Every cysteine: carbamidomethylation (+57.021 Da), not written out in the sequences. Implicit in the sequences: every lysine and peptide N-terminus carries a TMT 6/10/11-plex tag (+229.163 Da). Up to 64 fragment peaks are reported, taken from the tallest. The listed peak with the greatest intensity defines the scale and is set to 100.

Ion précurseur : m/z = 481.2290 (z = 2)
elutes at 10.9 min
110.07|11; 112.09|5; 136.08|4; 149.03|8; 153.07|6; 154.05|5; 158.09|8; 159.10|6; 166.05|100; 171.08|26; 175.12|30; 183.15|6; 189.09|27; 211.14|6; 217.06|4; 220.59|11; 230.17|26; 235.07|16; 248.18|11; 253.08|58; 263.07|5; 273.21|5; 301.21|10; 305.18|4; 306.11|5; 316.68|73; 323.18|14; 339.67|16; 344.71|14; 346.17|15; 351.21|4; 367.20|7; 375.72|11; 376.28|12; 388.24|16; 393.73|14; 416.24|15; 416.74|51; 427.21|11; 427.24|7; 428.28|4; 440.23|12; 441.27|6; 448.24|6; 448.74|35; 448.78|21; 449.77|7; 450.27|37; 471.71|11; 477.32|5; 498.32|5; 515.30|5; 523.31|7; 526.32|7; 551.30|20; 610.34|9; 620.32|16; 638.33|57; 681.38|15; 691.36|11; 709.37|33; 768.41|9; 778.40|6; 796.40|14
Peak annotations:
166.05 y1 +M(+15.99)
253.08 y2 +S
301.21 b1 +A
388.24 b2 +S
551.30 b3 +Y
638.33 b4 +S
709.37 b5 +A
796.40 b6 +S
189.09 y2-CH4SO
235.07 y2-H2O
306.11 y3-H2O
620.32 b4-H2O
691.36 b5-H2O
778.40 b6-H2O
273.21 a1
523.31 a3
610.34 a4
681.38 a5
768.41 a6
136.08 immonium Y
230.17 cleaved tag
Peptide candidates: {"ASYSASM(+15.99)": "high"}
Molecular formula: C37[13C]4H65N8[15N]O15S
Share of listed intensity explained: 45%
Bond coverage: 6 of 6
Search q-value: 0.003
Observed mass: 960.443 Da
Cleavage: one end was not made by the enzyme
Order not fixed by the main ion series: none

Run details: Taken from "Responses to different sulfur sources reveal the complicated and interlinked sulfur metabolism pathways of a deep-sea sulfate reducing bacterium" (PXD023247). Sample source (organism): Oceanidesulfovibrio marinus. The protease here was trypsin. Data were collected with HCD fragmentation on Q Exactive Plus.